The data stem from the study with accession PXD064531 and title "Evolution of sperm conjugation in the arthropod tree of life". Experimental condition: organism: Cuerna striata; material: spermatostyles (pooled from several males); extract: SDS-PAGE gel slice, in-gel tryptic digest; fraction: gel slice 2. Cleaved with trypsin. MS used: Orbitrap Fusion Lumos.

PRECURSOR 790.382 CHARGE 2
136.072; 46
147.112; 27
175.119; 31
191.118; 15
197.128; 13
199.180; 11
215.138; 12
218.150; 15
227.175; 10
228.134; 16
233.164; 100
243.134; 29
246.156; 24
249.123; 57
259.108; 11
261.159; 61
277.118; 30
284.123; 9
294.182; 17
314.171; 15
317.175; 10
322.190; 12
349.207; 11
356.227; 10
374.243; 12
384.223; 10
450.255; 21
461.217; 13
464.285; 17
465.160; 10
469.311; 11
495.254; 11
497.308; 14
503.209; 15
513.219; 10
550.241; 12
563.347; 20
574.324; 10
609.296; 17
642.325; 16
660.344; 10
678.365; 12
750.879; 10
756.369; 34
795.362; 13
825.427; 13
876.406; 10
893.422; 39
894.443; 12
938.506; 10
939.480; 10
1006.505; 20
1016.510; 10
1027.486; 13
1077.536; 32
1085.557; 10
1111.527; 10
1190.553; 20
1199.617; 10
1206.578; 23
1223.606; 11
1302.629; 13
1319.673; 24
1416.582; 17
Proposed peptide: EFIYDSFDITTTK
Reliability: almost certain, 99%
Next best: n/a
PTMs: none
Chemical formula: C73H106N14O25
Theoretical neutral mass: 1578.7454 Da
Intensity explained: 19%
Cleavages seen: 8 of 12
Source protein: Calponin-homology (CH) domain-containing protein (g.31663, A0A1B6FQG1)
Measured neutral mass: 1578.749 Da
Order not shown by the fragments: E1-F2, D5-S6, D8-I9
Matched peaks:
ion	m/z
y1	147.112
a2	249.123
b2-H2O	259.108
b2	277.118
y3	349.207
y4	450.255
internal-DSFD	465.160
y6	678.365
y7	825.427
y9	1027.486
y10	1190.553
Likely also present: FLLEALHNFNYAK, charge 2, m/z 790.42; its peaks: y2 218.150, b2 261.159, b3 374.243, y4 495.254, b5 574.324, y5 642.325, y6 756.369, y7 893.422, b8 938.506, y8 1006.505, b10 1199.617, y11 1319.673